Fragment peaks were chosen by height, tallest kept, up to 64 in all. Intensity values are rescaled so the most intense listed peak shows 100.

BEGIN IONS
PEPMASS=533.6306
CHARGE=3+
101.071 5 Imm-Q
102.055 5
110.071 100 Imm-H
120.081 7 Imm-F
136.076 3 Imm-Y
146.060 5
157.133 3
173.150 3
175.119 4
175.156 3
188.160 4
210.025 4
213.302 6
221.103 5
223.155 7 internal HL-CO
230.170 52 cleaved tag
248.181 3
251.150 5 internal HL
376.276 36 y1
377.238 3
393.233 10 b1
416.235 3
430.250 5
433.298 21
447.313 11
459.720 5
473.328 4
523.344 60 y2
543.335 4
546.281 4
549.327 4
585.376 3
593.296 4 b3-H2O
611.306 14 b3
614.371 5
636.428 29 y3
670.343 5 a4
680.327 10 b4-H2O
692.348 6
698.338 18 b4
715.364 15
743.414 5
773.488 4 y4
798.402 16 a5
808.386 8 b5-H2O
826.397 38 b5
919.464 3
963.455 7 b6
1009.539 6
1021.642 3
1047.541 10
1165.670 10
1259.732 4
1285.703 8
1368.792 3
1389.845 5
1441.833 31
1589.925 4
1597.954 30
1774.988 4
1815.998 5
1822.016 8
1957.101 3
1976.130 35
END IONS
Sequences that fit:
1. [TMT6plex]-YMSSQHLFK[TMT6plex] | very high, 99%
Modified residues: a TMT 6/10/11-plex tag on the N-terminus and a TMT 6/10/11-plex tag on K9; Precursor error: +0.5 ppm; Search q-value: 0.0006; From protein: Brefeldin A-inhibited guanine nucleotide-exchange protein 2 (ARFGEF2, Q9Y6D5); Location: 1605-1613

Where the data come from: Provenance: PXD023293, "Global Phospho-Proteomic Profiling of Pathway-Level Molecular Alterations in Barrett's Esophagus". Sample species: Homo sapiens. Sample conditions: material: esophageal biopsy; multiplexed: Barrett's esophagus, paired adjacent normal and non-Barrett's control biopsies. Peptides were generated by digestion with trypsin. Measurements were performed with Q Exactive HF-X as the instrument. These are deconvoluted peaks, so an ion of higher charge, the precursor included, can appear at its 1+ m/z.